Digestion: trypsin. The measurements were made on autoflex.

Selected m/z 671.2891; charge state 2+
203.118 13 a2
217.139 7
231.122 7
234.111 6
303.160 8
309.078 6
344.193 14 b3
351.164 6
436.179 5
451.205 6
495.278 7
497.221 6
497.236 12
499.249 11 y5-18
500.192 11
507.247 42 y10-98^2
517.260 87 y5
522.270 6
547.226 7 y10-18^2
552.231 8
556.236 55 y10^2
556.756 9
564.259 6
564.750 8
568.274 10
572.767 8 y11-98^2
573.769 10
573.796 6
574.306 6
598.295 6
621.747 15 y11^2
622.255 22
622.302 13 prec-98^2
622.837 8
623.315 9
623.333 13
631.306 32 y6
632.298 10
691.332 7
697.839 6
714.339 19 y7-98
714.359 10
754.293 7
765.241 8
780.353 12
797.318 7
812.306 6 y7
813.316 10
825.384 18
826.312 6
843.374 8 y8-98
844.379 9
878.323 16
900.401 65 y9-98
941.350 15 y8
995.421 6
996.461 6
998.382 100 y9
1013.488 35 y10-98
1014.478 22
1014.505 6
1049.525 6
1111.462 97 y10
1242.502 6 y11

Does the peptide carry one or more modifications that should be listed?
Yes, this peptide has phosphorylation on T6.

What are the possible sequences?
VMLGET(+79.97)NPADSK
Estimated confidence: 98%

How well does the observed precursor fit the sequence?
The calculated m/z comes out at 671.2914, for an error of -3.5 ppm.

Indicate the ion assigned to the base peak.
m/z 998.382 is identified as y9, representing the last 9 residues (GETNPADSK), charge 1+.

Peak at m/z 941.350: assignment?
m/z 941.350 represents y8, namely the last 8 residues (ETNPADSK), charge 1+.